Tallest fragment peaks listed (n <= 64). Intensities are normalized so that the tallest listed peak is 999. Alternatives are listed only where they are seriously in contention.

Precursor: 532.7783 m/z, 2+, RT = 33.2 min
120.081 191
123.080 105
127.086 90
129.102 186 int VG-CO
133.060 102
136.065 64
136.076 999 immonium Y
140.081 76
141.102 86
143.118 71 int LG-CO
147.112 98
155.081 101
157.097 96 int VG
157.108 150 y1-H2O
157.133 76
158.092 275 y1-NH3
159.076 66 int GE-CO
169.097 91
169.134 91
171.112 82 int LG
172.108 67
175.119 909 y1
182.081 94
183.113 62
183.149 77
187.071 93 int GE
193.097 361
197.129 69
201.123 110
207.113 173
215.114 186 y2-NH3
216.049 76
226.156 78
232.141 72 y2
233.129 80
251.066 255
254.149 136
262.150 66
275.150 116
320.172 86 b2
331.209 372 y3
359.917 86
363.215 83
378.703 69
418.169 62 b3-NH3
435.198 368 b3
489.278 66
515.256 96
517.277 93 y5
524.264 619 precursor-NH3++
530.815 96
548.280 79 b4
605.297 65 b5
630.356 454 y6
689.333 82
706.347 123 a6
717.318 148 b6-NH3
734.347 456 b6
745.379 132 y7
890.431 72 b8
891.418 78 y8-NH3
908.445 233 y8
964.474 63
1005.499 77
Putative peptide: RYDLGEVGR (confident)
Chemical formula: C45H73N15O15
Monoisotopic mass: 1063.5411 Da
Precursor error: +0.9 ppm
Explained intensity: 64%
Backbone bonds with an ion: 8 of 8
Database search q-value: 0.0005
Neutral mass: 1063.542 Da
Order not fixed by the main ion series: none

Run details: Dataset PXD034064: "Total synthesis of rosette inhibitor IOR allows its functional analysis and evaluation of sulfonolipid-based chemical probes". The protein sample was treated with trypsin for digestion.